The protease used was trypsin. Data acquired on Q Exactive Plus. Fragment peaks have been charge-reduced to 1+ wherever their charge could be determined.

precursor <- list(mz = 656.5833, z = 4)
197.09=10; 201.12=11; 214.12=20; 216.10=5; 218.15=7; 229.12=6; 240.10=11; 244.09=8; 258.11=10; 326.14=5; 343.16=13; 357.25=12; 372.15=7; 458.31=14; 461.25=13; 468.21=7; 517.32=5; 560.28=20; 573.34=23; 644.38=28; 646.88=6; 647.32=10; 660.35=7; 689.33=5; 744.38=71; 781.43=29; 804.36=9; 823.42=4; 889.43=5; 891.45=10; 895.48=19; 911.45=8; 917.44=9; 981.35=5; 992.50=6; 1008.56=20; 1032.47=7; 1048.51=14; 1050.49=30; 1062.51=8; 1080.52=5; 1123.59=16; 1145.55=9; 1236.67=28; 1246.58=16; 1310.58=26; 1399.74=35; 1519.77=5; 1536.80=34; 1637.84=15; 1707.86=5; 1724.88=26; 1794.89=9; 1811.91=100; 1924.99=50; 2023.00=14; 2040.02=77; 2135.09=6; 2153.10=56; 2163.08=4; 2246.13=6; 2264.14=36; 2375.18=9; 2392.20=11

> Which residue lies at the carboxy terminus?
Arginine, symbol R.

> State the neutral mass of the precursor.
The calculation (m/z − 1.00728) × 4 returns 2622.304 Da.

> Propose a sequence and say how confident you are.
VNEQLDISSTHYLDINHADIVAR 0.99

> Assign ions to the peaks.
1811.91 (y_16), 2040.02 (y_18), 2153.10 (y_19), 1924.99 (y_17), 2264.14 (y_20-17), 1399.74 (y_12), 1536.80 (y_13), 781.43 (y_7), 644.38 (y_6), 1236.67 (y_11), 1724.88 (y_15), 573.34 (y_5), 214.12 (b_2), 1008.56 (y_9), 895.48 (y_8), 1123.59 (y_10), 1637.84 (y_14), 2023.00 (y_18-17), 458.31 (y_4), 343.16 (b_3), 2392.20 (y_21-18), 201.12 (IS internal), 240.10 (EQ-18 internal), 197.09 (b_2-17), 258.11 (EQ internal), 1794.89 (y_16-17), 244.09 (NE internal), 372.15 (NEQ internal), 229.12 (LD internal), 2135.09 (y_19-18), 326.14 (b_3-17), 216.10 (NE-28 internal), 1707.86 (y_15-17), 1519.77 (y_13-17)

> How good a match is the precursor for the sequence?
The m/z calculates to 656.5832, so the error is +0.1 ppm.

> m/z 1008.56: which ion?
m/z 1008.56 is labelled y_9, which refers to the last 9 residues (INHADIVAR), charge 1+.